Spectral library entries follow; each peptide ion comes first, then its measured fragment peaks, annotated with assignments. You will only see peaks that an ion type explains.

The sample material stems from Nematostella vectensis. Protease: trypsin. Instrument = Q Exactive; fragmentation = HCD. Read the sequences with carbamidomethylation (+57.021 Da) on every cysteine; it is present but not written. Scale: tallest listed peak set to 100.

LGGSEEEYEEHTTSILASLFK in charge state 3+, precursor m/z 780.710
171.113 <58> <b(2)> | 228.134 <42> <b(3)> |
294.182 <56> <y(2)> | 297.156 <19> <b(4)-H2O> |
494.298 <21> <y(4)> | 565.333 <34> <y(5)> |
678.413 <31> <y(6)> | 819.917 <31> <y(14)++> |
884.447 <48> <y(15)++> | 940.460 <23> <y(16)-NH3++> |
948.969 <47> <y(16)++> | 979.572 <29> <y(9)> |
1004.979 <20> <y(17)-NH3++> | 1013.488 <28> <y(17)++> |
1057.005 <28> <y(18)++> | 1080.637 <37> <y(10)> |
1085.514 <28> <y(19)++> | 1105.513 <34> <y(20)-NH3++> |
1114.022 <100> <y(20)++> | 1217.684 <23> <y(11)>
Certainty: almost certain

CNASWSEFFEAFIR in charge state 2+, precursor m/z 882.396
133.043 <32> <a(1)> | 159.092 <12> <Imm-W> |
175.119 <18> <y(1)> | 258.054 <34> <b(2)-NH3> |
275.081 <95> <b(2)> | 318.120 <7> <a(3)> |
346.118 <58> <b(3)> | 415.141 <15> <b(4)-H2O> |
416.121 <11> <b(4)-NH3> | 433.149 <17> <b(4)> |
506.309 <30> <y(4)> | 635.350 <19> <y(5)> |
782.420 <29> <y(6)> | 929.487 <42> <y(7)> |
1058.528 <33> <y(8)> | 1145.558 <100> <y(9)> |
1331.637 <52> <y(10)> | 1332.646 <56> <y(10) iso1> |
1418.688 <61> <y(11)> | 1489.694 <12> <y(12)> |
1490.699 <13> <y(12) iso1>
Certainty: almost certain

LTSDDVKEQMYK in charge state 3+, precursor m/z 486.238
101.108 <3> <Imm-K> | 104.053 <12> <Imm-M> |
129.102 <91> <y(1)-H2O> | 130.086 <30> <y(1)-NH3> |
136.076 <51> <Imm-Y> | 147.113 <54> <y(1)> |
161.092 <17> <internal-TS-CO> | 171.076 <5> <internal-TS-H2O> |
187.144 <81> <a(2)> | 189.087 <20> <internal-TS> |
197.128 <9> <b(2)-H2O> | 203.066 <15> <internal-SD> |
215.139 <40> <b(2)> | 286.103 <4> <internal-TSD-H2O> |
292.165 <4> <y(2)-H2O> | 304.114 <5> <internal-TSD> |
310.176 <34> <y(2)> | 318.093 <51> <internal-SDD> |
413.708 <22> <y(6)++> | 417.161 <4> <internal-SDDV> |
419.140 <17> <internal-TSDD> | 441.217 <11> <y(3)> |
463.244 <40> <y(7)++> | 517.244 <10> <internal-KEQM> |
520.757 <32> <y(8)++> | 552.248 <9> <y(4)-NH3> |
569.273 <11> <y(4)> | 578.269 <31> <y(9)++> |
612.782 <12> <y(10)-H2O++> | 621.787 <100> <y(10)++> |
663.302 <10> <y(11)-H2O++> | 672.311 <84> <y(11)++> |
680.302 <20> <y(5)-H2O> | 698.317 <40> <y(5)> |
826.411 <55> <y(6)> | 925.487 <19> <y(7)> |
1040.508 <10> <y(8)> | 1155.534 <9> <y(9)>
Certainty: almost certain

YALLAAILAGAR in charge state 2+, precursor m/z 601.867
86.097 <100> <Imm-L/I> | 136.076 <49> <Imm-Y> |
157.134 <7> <internal-AL-CO> | 175.119 <11> <y(1)> |
185.129 <7> <internal-AL> | 199.180 <13> <internal-LL-CO> |
207.113 <30> <a(2)> | 227.175 <9> <internal-LL> |
235.108 <66> <b(2)> | 256.166 <4> <internal-LAA> |
298.212 <9> <internal-ALL> | 303.173 <18> <y(3)> |
348.192 <39> <b(3)> | 369.250 <8> <internal-ALLA> |
374.213 <18> <y(4)> | 487.298 <22> <y(5)> |
671.420 <38> <y(7)> | 742.456 <61> <y(8)> |
855.540 <29> <y(9)> | 968.624 <12> <y(10)>
Certainty: almost certain

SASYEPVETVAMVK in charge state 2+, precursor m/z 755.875
129.102 <35> <y(1)-H2O> | 131.081 <10> <a(2)> |
136.076 <67> <Imm-Y> | 147.113 <26> <y(1)> |
159.077 <28> <b(2)> | 169.134 <9> <internal-PV-CO> |
197.128 <19> <internal-PV> | 223.108 <43> <internal-SY-CO> |
228.097 <22> <b(3)-H2O> | 246.108 <22> <b(3)> |
251.102 <26> <internal-SY> | 293.113 <8> <internal-YE> |
326.172 <7> <internal-EPV> | 380.146 <15> <internal-SYE> |
391.162 <17> <b(4)-H2O> | 448.257 <9> <y(4)> |
487.276 <33> <y(9)++> | 520.203 <5> <b(5)-H2O> |
526.285 <7> <internal-PVETV> | 597.323 <7> <internal-PVETVA> |
746.866 <31> <p-H2O++> | 876.489 <5> <y(8)> |
973.540 <100> <y(9)> | 1084.585 <5> <y(10)-H2O> |
1102.574 <17> <y(10)>
Certainty: almost certain

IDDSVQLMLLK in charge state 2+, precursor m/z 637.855
101.071 <24> <Imm-Q> | 129.102 <43> <y(1)-H2O> |
130.086 <28> <y(1)-NH3> | 147.112 <65> <y(1)> |
201.123 <95> <a(2)> | 203.067 <7> <internal-DS> |
228.134 <9> <internal-VQ> | 229.118 <100> <b(2)> |
231.061 <8> <internal-DD> | 242.150 <7> <internal-QL> |
245.132 <8> <internal-LM> | 260.195 <38> <y(2)> |
300.084 <9> <internal-DDS-H2O> | 318.092 <7> <internal-DDS> |
344.145 <32> <b(3)> | 373.191 <10> <internal-QLM> |
373.280 <30> <y(3)> | 413.164 <11> <b(4)-H2O> |
431.178 <19> <b(4)> | 486.273 <6> <internal-QLML> |
504.320 <38> <y(4)> | 617.408 <33> <y(5)> |
658.302 <10> <b(6)> | 728.434 <22> <y(6)-NH3> |
745.463 <61> <y(6)> | 844.527 <28> <y(7)> |
902.422 <7> <b(8)> | 931.562 <20> <y(8)> |
932.562 <23> <y(8) iso1> | 1046.594 <67> <y(9)> |
1161.611 <64> <y(10)>
Certainty: almost certain